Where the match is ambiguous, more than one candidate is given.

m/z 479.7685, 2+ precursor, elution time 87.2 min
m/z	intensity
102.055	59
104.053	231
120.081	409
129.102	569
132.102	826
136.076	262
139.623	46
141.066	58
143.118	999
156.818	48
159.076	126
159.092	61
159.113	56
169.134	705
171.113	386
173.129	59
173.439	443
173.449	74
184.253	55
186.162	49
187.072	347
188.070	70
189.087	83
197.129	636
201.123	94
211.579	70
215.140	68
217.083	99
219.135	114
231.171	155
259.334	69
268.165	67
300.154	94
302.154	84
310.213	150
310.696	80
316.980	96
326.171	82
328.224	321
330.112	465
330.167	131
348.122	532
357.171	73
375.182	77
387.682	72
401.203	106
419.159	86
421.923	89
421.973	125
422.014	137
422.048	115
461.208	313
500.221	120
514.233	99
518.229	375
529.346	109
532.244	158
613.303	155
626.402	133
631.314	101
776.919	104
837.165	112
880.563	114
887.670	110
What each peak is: y1 +I (132.102), y2 +V (231.171), y3 +P (328.224), b2 +AV (171.113), b3 +M (302.154), b5 +TD (518.229), b6 +L (631.314), y3-H2O (310.213), b5-H2O (500.221), b6-H2O (613.303), a2 (143.118), internal-DLP (326.171), internal-MTD-H2O (330.112), internal-TDL (330.167), internal-MTD (348.122), internal-MTDL (461.208), imm(M) (104.053)
Proposed peptides:
* AVMTDLPVI | 0.99
Molecular formula: C43H75N9O13S
Calculated mass: 957.5205 Da
Precursor mass error: +2.0 ppm
Explained intensity: 44%
Bonds covered: 6 of 8
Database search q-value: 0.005
Observed mass: 957.522 Da
Stretches of unproven order: A1-V2, T4-D5

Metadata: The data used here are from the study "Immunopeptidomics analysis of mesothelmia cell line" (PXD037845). The sample was obtained from Homo sapiens. Proteolytic digestion was not part of the sample preparation. Source instrument: Orbitrap Fusion.